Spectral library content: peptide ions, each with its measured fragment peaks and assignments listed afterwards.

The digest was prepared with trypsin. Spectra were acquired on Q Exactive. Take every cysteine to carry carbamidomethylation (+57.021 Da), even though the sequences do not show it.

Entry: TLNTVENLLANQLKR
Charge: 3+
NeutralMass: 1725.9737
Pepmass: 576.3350
masses: [101.070, 102.056, 110.072, 120.081, 129.103, 136.076, 142.123, 143.082, 147.113, 155.118, 157.134, 171.077, 173.129, 175.119, 183.113, 183.150, 185.129, 187.145, 188.103, 197.128, 198.088, 199.181, 200.140, 201.124, 215.140, 216.098, 226.084, 228.134, 229.118, 242.150, 244.093, 269.160, 270.145, 285.229, 297.157, 298.141, 303.215, 311.172, 314.145, 315.168, 337.185, 343.161, 357.177, 389.212, 416.299, 510.269, 544.356, 607.320, 641.373, 650.365, 658.403, 668.375, 694.390, 712.417, 729.439, 825.491, 842.523, 849.454, 955.606, 1052.619, 1069.651, 1181.684, 1198.684, 1297.745]
heights: [18, 5, 4, 13, 12, 5, 6, 2, 3, 2, 3, 4, 12, 16, 4, 4, 2, 100, 5, 2, 10, 2, 5, 8, 11, 14, 6, 4, 4, 2, 8, 2, 4, 8, 6, 4, 2, 5, 2, 3, 2, 5, 2, 2, 2, 2, 2, 2, 2, 2, 13, 2, 2, 2, 32, 5, 43, 2, 9, 4, 9, 3, 25, 3]
assignment: ["immonium Q", "immonium E", null, null, null, null, null, null, null, null, "int LA-CO", null, "int TV-CO", "y1", "int TV-H2O", null, "int LA", "a2", "int NT-CO", "b2-H2O", "int NT-H2O", null, "y3-NH3++", "int TV", "b2", "int NT", "int EN-H2O", "int LN", "int VE", "int QL", "int EN", null, null, null, "int NTV-H2O", null, "y2", "b3-H2O", "int ANQ", "int NTV", null, "int VEN", "int ENL", null, "y3", null, "y4", null, "y5-NH3", null, "y5", null, null, "y6-NH3", "y6", "y7-NH3", "y7", null, "y8", "y9-NH3", "y9", null, "y10", null]
Assignment confidence: 99%